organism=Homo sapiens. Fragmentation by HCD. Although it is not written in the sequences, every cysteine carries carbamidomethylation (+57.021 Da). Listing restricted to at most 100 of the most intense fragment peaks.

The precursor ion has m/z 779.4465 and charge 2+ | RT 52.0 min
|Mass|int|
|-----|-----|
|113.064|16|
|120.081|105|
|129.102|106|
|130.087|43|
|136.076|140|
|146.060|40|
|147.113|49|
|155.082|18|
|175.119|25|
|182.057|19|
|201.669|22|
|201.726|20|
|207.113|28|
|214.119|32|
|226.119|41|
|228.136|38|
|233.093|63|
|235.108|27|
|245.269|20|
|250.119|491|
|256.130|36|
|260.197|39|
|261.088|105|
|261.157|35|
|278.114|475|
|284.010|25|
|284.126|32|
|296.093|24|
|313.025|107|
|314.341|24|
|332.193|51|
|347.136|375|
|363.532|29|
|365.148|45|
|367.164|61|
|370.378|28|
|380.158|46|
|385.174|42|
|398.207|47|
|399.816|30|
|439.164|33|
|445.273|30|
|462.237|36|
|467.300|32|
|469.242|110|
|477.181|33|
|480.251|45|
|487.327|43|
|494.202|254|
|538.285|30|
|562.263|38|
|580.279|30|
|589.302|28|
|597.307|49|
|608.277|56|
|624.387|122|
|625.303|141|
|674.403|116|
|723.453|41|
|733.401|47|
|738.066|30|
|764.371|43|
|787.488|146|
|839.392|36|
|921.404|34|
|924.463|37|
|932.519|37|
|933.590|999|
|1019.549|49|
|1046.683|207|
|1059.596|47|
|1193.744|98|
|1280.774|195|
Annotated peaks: 147.113 (y1); 260.197 (y2); 487.327 (y4); 624.387 (y5); 723.453 (y6); 933.590 (y8); 467.300 (y8^2); 1046.683 (y9); 1193.744 (y10); 1280.774 (y11); 278.114 (b2); 365.148 (b3); 625.303 (b5); 129.102 (y1-18); 130.087 (y1-17); 261.088 (b2-17); 347.136 (b3-18); 494.202 (b4-18); 608.277 (b5-17); 250.119 (a2); 597.307 (a5); 207.113 (int. SF-28); 228.136 (int. NI); 235.108 (int. SF); 674.403 (int. PLVHNI); 120.081 (immonium F); 136.076 (immonium Y)
Proposed sequence: NYSFLPLVHNIIK
Est. probability: 0.99
Mods: none | Formula: C75H116N18O18 | Calculated mass: 1556.8715 Da | Precursor mass error: +4.5 ppm | Cleavages seen: 9 of 12 | Organism: Homo sapiens | Observed mass: 1556.878 Da | Residues the ladder does not order: N1-Y2, P6-L7, N10-I11